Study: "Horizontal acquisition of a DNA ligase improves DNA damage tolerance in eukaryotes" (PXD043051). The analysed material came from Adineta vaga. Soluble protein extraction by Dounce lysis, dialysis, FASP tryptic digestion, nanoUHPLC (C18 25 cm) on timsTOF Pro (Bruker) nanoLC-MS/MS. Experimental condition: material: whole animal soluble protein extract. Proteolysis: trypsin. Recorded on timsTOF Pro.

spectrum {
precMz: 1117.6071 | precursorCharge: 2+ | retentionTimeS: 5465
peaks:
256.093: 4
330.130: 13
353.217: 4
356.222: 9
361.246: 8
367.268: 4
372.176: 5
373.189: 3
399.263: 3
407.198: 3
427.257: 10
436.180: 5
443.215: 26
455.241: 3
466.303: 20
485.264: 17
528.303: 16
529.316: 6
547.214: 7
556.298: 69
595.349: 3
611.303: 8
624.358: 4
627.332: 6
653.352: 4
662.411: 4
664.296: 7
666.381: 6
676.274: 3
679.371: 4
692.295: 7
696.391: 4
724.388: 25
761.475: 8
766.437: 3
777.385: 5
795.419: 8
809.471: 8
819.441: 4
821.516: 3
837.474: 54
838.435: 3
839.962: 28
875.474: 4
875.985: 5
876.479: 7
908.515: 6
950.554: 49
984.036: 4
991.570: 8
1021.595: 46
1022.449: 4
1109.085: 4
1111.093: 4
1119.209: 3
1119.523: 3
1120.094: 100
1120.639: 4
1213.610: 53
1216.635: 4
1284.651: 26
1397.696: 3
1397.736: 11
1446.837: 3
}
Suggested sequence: IIEEAPAIIAPPEILEQMEK (50%) or IIEEAPAIIAPPEIIEQMEK (50%)
The I/L forms fit the peaks equally well.
Precursor neutral mass: 2233.200 Da
Assignments (first sequence): 556.298: b5 | 837.474: b8 | 1213.610: y10 | 950.554: b9 | 1021.595: b10 | 839.962: y15++ | 443.215: internal-IEEA | 1284.651: y11 | 724.388: b7 | 466.303: internal-PAIIA | 485.264: b4 | 528.303: a5 | 330.130: internal-EEA | 1397.736: y12 | 356.222: b3 | 664.296: y5 | 777.385: y6 | 372.176: internal-IEE | 653.352: b6 | 679.371: internal-PPEILE | 1109.085: precursor-NH3++ | 875.474: y16++ | 696.391: a7 | 353.217: internal-APAI | 407.198: y3